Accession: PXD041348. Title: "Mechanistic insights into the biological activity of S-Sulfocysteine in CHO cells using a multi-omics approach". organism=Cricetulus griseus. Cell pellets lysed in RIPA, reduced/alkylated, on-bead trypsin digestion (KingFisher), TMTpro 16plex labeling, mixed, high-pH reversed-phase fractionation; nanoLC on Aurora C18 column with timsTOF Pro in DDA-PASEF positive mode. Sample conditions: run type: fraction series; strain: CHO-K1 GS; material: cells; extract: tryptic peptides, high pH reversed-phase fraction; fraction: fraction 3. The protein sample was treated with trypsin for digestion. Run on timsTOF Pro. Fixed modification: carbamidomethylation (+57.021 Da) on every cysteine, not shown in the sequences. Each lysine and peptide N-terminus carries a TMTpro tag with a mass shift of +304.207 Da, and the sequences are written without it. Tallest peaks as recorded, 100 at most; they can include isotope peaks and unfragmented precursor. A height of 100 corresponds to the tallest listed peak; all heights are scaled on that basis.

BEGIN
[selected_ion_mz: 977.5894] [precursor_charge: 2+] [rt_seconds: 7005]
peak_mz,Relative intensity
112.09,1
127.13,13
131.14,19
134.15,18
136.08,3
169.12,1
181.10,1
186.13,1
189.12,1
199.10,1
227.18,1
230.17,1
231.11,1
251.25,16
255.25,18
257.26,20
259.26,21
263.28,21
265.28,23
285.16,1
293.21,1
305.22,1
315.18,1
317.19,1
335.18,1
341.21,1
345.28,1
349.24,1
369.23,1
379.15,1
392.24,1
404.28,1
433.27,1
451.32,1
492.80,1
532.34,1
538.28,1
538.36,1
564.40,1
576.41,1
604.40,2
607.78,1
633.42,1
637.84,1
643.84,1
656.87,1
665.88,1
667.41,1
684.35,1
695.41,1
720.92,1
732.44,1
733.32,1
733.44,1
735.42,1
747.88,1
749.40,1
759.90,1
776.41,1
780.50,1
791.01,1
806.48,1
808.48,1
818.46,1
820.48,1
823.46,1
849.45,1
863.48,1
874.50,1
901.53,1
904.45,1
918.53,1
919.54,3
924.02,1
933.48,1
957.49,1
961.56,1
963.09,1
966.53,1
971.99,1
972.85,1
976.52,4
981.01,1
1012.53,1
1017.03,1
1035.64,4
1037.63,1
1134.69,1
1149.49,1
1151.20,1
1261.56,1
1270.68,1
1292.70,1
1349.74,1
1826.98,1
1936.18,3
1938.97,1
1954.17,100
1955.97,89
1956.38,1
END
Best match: SLVESVPTSSVIK
Probability: 90%
Chemical formula: C75[13C]14H154N16[15N]4O27
Precursor error: -0.0 ppm
Cleavages seen: 7 of 12
Observed mass: 1953.164 Da
Order not fixed by the main ion series: L2-V3, P7-V11
Explained peaks: 1954.17: precursor | 131.14: reporter | 134.15: reporter | 127.13: reporter | 1035.64: y7 | 919.54: b6 | 604.40: b3 | 820.48: b5 | 901.53: b6-H2O | 451.32: y1 | 733.44: b4 | 305.22: whole tag | 392.24: b1 | 564.40: y2 | 1134.69: y8 | 576.41: a3